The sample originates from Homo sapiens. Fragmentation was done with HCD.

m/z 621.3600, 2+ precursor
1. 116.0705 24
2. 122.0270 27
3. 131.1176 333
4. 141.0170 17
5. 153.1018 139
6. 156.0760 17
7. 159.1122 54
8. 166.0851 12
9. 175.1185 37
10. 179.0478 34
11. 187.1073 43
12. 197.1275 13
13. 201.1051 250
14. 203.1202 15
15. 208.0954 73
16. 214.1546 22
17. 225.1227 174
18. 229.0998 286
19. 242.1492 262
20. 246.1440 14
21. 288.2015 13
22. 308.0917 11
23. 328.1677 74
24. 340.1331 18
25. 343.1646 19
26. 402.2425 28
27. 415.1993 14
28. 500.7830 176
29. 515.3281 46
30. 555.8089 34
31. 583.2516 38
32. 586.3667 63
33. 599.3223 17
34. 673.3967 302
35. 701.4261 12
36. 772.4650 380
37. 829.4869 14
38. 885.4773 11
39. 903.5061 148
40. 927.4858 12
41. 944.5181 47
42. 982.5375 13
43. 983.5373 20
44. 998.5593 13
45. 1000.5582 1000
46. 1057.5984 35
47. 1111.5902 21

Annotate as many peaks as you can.
159.1122 = int(VS-28), 175.1185 = y1, 187.1073 = int(VS), 201.1051 = int(PM-28), 214.1546 = a2, 225.1227 = b2-17, 229.0998 = int(PM), 242.1492 = b2, 288.2015 = y2, 328.1677 = int(PMV), 402.2425 = y3, 415.1993 = int(PMVS), 500.7830 = y9(2+), 515.3281 = y4, 555.8089 = y10-18(2+), 586.3667 = y5, 599.3223 = int(PMVSAL), 673.3967 = y6, 772.4650 = y7, 903.5061 = y8, 983.5373 = y9-17, 1000.5582 = y9, 1111.5902 = y10-17

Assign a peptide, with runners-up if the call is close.
1) LQPMVSALNIR (prob. 0.90)